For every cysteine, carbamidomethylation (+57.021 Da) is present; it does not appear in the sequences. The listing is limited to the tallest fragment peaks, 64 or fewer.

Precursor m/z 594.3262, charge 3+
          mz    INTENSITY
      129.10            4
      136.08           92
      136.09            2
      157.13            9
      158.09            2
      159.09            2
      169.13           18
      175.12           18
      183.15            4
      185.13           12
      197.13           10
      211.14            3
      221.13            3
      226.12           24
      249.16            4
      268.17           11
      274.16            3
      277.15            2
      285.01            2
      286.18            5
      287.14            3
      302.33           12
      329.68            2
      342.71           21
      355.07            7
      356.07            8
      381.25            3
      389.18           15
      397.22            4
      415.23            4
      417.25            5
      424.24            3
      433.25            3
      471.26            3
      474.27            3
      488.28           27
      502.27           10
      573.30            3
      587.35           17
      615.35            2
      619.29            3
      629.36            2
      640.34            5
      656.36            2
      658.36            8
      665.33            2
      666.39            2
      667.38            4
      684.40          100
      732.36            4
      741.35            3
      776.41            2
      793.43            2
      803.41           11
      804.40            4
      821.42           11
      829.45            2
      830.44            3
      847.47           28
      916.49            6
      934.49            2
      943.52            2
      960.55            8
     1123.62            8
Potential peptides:
1. IATFPQYLYPVALER | confident, 99%
Modified residues: none; Chemical formula: C86H129N19O22; Calculated monoisotopic mass: 1779.9560 Da; Error: +0.5 ppm; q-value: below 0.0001; Protein's organism: Giardia duodenalis; Measured neutral mass: 1779.957 Da; Order not shown by the fragments: I1-A2, P5-Q6, L13-E14
What each peak is:
- 175.12: y1
- 417.25: y3
- 488.28: y4
- 587.35: y5
- 684.40: y6
- 342.71: y6^2
- 847.47: y7
- 424.24: y7^2
- 960.55: y8
- 1123.62: y9
- 185.13: b2
- 286.18: b3
- 433.25: b4
- 658.36: b6
- 821.42: b7
- 934.49: b8
- 158.09: y1-NH3
- 287.14: y2-NH3
- 471.26: y4-NH3
- 667.38: y6-NH3
- 829.45: y7-H2O
- 830.44: y7-NH3
- 943.52: y8-NH3
- 268.17: b3-H2O
- 415.23: b4-H2O
- 640.34: b6-H2O
- 803.41: b7-H2O
- 804.40: b7-NH3
- 916.49: b8-H2O
- 157.13: a2
- 793.43: a7
- 169.13: int(PV-CO)
- 197.13: int(PV)
- 226.12: int(PQ)
- 249.16: int(YL-CO)
- 277.15: int(YL)
- 381.25: int(PVAL)
- 389.18: int(PQY)
- 502.27: int(PQYL)
- 665.33: int(PQYLY)
- 136.08: Imm-Y

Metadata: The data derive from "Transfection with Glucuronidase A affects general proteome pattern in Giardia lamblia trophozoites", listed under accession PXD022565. The sample originates from Giardia duodenalis assemblage B. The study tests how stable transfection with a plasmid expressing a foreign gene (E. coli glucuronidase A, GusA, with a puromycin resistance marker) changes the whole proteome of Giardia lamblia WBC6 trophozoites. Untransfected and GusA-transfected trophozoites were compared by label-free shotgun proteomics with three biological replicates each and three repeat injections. The sample: strain: WBC6; material: trophozoites; genotype: wild type (untransfected); medium: modified TYI-S-33. Digestion was done with trypsin. Mass spectrometer Q Exactive HF, fragmentation HCD.